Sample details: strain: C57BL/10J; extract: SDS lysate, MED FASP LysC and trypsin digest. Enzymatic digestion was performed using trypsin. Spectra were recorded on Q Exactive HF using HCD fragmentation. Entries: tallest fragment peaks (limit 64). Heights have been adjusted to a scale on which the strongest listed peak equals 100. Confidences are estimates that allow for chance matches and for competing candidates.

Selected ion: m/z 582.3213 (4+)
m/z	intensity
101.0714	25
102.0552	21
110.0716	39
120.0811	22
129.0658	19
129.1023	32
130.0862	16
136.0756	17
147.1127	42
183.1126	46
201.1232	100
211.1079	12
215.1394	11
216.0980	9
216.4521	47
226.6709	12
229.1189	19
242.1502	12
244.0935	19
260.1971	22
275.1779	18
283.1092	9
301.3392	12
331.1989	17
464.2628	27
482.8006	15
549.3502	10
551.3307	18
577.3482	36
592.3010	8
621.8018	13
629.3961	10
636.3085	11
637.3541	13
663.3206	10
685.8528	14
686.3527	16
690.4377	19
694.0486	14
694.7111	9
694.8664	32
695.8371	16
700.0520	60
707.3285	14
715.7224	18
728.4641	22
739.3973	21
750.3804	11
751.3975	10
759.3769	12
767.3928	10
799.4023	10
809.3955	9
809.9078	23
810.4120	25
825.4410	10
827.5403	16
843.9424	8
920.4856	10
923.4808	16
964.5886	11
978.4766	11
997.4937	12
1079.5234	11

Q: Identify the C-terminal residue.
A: Lysine (K).

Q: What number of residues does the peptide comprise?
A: Residues: 20.

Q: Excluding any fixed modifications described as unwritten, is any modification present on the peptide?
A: Yes. Mods: deamidation on N9.

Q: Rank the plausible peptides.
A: EVPRIITEN[+0.9840]GDHHVVQLQLK - 85%

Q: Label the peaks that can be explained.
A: 147.1127 [y1 +K] | 260.1971 [y2 +L] | 629.3961 [y5 +QLQ] | 728.4641 [y6 +V] | 827.5403 [y7 +V] | 964.5886 [y8 +H] | 482.8006 [y8 2+] | 551.3307 [y9 2+ +H] | 637.3541 [y11 2+ +GD] | 694.8664 [y12 2+ +N[+0.9840]] | 759.3769 [y13 2+ +E] | 809.9078 [y14 2+ +T] | 700.0520 [y18 3+] | 229.1189 [b2 +EV] | 129.1023 [y1-H2O] | 130.0862 [y1-NH3] | 685.8528 [y12-H2O 2+] | 686.3527 [y12-NH3 2+] | 211.1079 [b2-H2O] | 464.2628 [b4-H2O] | 577.3482 [b5-H2O] | 690.4377 [b6-H2O] | 102.0552 [a1] | 201.1232 [a2] | 215.1394 [int(IT)] | 242.1502 [int(QL)] | 101.0714 [immonium Q] | 110.0716 [immonium H] | 810.4120 [y14 2+ isotope]

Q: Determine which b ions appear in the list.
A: b2.